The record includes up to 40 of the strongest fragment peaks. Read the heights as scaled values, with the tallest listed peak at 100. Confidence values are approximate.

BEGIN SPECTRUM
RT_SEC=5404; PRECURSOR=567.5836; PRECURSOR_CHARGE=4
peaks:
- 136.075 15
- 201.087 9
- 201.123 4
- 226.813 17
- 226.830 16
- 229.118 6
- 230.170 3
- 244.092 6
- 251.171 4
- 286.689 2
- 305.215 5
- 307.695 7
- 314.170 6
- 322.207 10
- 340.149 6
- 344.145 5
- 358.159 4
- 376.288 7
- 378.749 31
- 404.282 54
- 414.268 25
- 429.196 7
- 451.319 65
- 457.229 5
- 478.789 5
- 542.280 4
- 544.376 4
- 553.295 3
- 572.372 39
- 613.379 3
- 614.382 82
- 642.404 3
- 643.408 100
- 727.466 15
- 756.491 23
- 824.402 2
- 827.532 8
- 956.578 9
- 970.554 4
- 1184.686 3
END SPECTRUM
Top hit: (+304.21)-VPAALAELDLDQLYK(+304.21) (99%)
Modifications: a TMTpro tag on the N-terminus and a TMTpro tag on K15; Chemical formula: C92[13C]14H173N19[15N]4O30; Theoretical neutral mass: 2266.3070 Da; Mass error: -0.7 ppm; Intensity explained: 80%; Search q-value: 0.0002; Protein: Phenylalanine--tRNA ligase beta subunit (pheT, Q6MMJ1); Neutral mass: 2266.305 Da
Ions assigned:
mz,ion
643.408,b4
614.382,y2
451.319,y1
404.282,b1
572.372,b3
756.491,b5
727.466,y3
136.075,imm Y
956.578,b7
201.087,int AE
827.532,b6
429.196,int AELD
376.288,a1
307.695,y2(2+)
314.170,int LAE
229.118,int LD
340.149,int ELD-H2O
244.092,int DQ
305.215,whole tag
457.229,int LDLD
344.145,int DLD
201.123,int LD-CO
358.159,int ELD
970.554,y5
544.376,a3
1184.686,b9
553.295,int PAALAE

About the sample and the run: organism=Bdellovibrio bacteriovorus HD100. Experimental condition: strain: HD100 and K-12 MG1655; material: cell pellet; genotype: wild type; medium: Ca/HEPES buffer. The enzyme used for digestion was trypsin. MS instrument: Orbitrap Fusion Lumos.